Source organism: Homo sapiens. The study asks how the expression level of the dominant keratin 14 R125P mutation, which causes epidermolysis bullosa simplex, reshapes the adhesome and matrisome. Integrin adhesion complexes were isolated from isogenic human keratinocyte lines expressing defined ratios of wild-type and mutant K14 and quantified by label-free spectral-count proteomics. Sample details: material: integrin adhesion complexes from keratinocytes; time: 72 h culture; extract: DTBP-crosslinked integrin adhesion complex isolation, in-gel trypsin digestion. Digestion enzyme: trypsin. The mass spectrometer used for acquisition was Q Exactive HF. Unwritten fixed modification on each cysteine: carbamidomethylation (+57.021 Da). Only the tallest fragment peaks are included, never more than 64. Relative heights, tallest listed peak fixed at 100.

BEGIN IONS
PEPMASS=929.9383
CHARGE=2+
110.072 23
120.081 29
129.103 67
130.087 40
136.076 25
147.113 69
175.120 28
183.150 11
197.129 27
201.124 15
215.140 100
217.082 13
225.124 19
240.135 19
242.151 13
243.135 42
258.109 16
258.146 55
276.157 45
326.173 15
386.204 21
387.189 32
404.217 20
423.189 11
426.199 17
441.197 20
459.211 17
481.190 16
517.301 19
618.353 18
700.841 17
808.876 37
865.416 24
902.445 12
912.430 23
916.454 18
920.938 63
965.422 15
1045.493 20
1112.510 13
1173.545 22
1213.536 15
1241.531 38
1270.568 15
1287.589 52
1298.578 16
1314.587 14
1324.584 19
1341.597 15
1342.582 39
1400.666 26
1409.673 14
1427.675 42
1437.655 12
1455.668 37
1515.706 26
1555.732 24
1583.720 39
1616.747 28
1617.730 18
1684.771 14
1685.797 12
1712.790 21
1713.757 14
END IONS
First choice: ELTDLNQEFETLQEK plus a sodium ion in place of a proton (+21.982 Da), site not determined, highly likely, 90%
Protein match: Laminin subunit alpha-3 (LAMA3, Q16787); Measured neutral mass: 1857.862 Da
Ions assigned: a2 at 215.140, y1 at 147.113, y1-H2O at 129.103, precursor-H2O^2+ at 920.938, y2-H2O at 258.146, y10 at 1287.589, y2 at 276.157, b2 at 243.135, a12 at 1427.675, y1-NH3 at 130.087, b13 at 1583.720, b11 at 1342.582, b10 at 1241.531, b12 at 1455.668, y13^2+ at 808.876, y3-NH3 at 387.189, imm F at 120.081, y13 at 1616.747, y11 at 1400.666, y12 at 1515.706, y14^2+ at 865.416, a13 at 1555.732, y9 at 1173.545, b14 at 1712.790, y3-H2O at 386.204, y8 at 1045.493, b4-H2O at 441.197, y3 at 404.217, b2-H2O at 225.124, b11-H2O at 1324.584, y4 at 517.301, y5 at 618.353, y7 at 916.454, y11^2+ at 700.841, b4 at 459.211, internal QE at 258.109, b3-H2O at 326.173, y10-NH3 at 1270.568, a10 at 1213.536, a14 at 1684.771, a11 at 1314.587, internal LQ at 242.151, internal TD at 217.082, b12-H2O at 1437.655